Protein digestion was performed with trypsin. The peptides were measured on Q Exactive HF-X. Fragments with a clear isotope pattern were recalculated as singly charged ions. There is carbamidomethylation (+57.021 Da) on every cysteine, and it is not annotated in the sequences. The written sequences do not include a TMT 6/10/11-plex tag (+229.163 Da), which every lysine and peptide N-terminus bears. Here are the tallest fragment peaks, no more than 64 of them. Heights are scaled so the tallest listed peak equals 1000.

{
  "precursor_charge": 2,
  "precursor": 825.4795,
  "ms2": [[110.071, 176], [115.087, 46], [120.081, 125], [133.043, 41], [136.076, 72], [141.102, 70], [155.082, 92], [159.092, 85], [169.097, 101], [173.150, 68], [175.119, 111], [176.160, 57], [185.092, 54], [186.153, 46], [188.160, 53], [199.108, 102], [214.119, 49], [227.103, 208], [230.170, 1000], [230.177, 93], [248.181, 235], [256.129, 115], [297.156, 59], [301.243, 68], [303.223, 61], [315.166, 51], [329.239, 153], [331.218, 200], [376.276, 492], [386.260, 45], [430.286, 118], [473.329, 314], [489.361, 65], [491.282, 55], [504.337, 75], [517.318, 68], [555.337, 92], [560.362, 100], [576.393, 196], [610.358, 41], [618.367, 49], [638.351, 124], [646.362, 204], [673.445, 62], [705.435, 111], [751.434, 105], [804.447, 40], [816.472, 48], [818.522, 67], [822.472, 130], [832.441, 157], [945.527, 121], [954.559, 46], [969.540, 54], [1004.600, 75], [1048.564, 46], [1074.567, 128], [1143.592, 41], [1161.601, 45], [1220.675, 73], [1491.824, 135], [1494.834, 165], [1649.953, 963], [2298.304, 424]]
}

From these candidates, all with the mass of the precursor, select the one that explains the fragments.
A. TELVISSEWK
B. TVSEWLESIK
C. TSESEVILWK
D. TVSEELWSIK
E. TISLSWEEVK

Option B.

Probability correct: 0.99
What each peak is: 376.28 y1, 489.36 y2, 576.39 y3, 705.44 y4, 818.52 y5, 1004.60 y6, 1220.68 y8, 331.22 b1, 430.29 b2, 517.32 b3, 646.36 b4, 832.44 b5, 945.53 b6, 1074.57 b7, 1161.60 b8, 1143.59 b8-H2O, 303.22 a1, 618.37 a4, 804.45 a5, 816.47 precursor-H2O 2+, 1649.95 precursor, 159.09 immonium W, 230.17 cleaved tag